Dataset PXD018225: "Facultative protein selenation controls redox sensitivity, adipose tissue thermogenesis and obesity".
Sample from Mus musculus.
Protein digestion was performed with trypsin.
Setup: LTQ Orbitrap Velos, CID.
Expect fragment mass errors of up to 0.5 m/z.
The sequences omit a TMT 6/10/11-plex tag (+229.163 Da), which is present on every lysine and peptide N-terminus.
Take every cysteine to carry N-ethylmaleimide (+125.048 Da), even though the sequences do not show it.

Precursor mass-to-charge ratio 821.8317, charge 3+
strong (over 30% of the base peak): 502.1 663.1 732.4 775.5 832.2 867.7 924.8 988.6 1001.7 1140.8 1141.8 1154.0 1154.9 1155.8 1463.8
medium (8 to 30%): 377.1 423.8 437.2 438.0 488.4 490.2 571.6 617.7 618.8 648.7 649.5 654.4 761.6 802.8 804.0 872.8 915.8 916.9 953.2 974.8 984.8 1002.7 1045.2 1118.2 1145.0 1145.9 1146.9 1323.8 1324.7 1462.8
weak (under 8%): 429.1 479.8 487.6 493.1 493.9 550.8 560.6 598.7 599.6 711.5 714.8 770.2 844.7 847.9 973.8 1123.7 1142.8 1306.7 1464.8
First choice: RKEEPPQPQLANGALK [favoured]
Fragment ions: 437.2 = b3^2, 560.6 = y3, 598.7 = b6^2, 599.6 = y4-H2O, 617.7 = y4, 618.8 = y4+i, 732.4 = y12^2, 802.8 = y6, 844.7 = a3, 872.8 = b3, 915.8 = y7, 916.9 = y7+i, 973.8 = a4, 984.8 = b4-NH3, 1001.7 = b4, 1002.7 = b4+i, 1123.7 = y9-NH3, 1140.8 = y9, 1141.8 = y9+i, 1306.7 = b7-NH3, 1323.8 = b7, 1324.7 = b7+i, 1462.8 = y12